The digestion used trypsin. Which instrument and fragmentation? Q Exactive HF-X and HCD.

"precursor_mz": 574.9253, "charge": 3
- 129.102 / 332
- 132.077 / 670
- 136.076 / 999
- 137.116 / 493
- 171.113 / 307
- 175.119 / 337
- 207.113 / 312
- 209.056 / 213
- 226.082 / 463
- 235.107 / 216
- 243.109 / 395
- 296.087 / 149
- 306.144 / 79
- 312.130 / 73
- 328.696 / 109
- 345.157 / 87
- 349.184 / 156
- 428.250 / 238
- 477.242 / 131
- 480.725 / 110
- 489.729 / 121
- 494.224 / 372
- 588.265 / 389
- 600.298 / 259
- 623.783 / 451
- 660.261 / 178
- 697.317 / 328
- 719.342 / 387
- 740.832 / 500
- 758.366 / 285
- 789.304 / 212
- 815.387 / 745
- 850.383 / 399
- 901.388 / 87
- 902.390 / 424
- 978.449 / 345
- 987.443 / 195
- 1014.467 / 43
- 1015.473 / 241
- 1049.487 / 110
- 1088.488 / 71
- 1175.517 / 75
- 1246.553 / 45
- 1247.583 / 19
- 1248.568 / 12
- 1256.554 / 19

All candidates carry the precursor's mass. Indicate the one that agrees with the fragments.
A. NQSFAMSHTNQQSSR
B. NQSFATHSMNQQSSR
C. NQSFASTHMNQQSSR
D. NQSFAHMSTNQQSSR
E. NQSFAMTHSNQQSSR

C fits best.

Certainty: 0.99
Fragment ions:
y1 175.119
b2-17 226.082
b2 243.109
internal SFA 306.144
b3-18 312.130
y3 349.184
y4 477.242
y8(2+) 494.224
y10(2+) 588.265
y11(2+) 623.783
y12(2+) 697.317
y6 719.342
y13(2+) 740.832
y7 850.383
y8 987.443
y9 1088.488
y10 1175.517
y11 1246.553